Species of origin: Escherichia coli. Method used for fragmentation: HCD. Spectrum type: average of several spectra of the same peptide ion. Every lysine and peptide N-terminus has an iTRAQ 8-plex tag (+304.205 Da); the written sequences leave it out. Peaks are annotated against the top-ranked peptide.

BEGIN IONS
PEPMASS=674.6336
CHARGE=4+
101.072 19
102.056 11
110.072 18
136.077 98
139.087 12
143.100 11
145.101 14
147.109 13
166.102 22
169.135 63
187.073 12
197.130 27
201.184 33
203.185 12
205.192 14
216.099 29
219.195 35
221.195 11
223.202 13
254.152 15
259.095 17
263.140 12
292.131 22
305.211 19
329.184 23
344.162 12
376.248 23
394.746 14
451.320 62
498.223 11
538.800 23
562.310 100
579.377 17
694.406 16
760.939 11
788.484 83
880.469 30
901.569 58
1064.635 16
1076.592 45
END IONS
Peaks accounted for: y1 = 451.32 | y2 = 579.38 | y3 = 694.41 | y5 = 880.47 | y7 = 1076.59 | y7^2 = 538.80 | b1 = 376.25 | b3 = 562.31 | b5 = 788.48 | b6 = 901.57 | b7 = 1064.64 | internal-VP-CO = 169.14 | internal-AD = 187.07 | internal-VP = 197.13 | internal-TN = 216.10 | internal-PVG = 254.15 | internal-YQ = 292.13 | internal-TNL = 329.18 | internal-QTN = 344.16 | internal-PVGED = 498.22 | immonium Q = 101.07 | immonium E = 102.06 | immonium Y = 136.08 | tag ion = 305.21
Best candidate: AADILLYQTNLVPVGEDQK 0.99
Modified residues: only the fixed ones; Elemental formula: C107[13C]14H199N29[15N]2O37; Calculated mass: 2694.5054 Da; Protein's organism: Escherichia coli